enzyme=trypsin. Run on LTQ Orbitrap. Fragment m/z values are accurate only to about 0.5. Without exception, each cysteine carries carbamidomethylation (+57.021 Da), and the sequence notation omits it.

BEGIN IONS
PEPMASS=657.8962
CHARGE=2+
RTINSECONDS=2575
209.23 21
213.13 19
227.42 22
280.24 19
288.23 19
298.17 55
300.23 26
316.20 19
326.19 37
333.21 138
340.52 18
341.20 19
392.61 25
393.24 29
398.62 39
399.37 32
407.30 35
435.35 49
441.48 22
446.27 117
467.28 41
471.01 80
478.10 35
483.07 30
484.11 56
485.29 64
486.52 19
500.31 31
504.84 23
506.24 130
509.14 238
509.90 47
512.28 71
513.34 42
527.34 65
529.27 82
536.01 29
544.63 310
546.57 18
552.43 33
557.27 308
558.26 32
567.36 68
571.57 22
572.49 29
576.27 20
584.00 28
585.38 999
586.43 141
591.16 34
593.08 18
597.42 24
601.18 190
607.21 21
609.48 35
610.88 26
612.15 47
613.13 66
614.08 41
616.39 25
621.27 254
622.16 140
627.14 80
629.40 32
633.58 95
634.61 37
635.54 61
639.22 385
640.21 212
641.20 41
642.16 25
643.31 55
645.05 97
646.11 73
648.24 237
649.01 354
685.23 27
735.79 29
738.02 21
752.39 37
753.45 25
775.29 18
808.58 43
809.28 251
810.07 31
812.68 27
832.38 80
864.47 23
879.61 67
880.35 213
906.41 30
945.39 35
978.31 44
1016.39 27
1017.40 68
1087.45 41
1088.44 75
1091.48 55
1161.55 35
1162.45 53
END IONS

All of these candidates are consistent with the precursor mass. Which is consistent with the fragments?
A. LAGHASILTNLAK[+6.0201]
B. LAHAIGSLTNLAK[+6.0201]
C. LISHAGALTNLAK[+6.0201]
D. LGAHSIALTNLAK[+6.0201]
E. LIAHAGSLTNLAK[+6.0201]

Select E (LIAHAGSLTNLAK[+6.0201]).

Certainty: 99%
Fragment matches: [(333.21, "y6²⁺"), (752.39, "y7 +S"), (809.28, "y8 +G"), (880.35, "y9 +A"), (1017.40, "y10 +H"), (509.14, "y10²⁺"), (1088.44, "y11 +A"), (544.63, "y11²⁺"), (601.18, "y12²⁺ +I"), (298.17, "b3 +LIA"), (506.24, "b5 +HA"), (864.47, "b9"), (978.31, "b10 +N"), (1091.48, "b11 +L"), (1162.45, "b12 +A"), (648.24, "y6-NH3"), (478.10, "a5"), (649.01, "precursor-H2O²⁺")]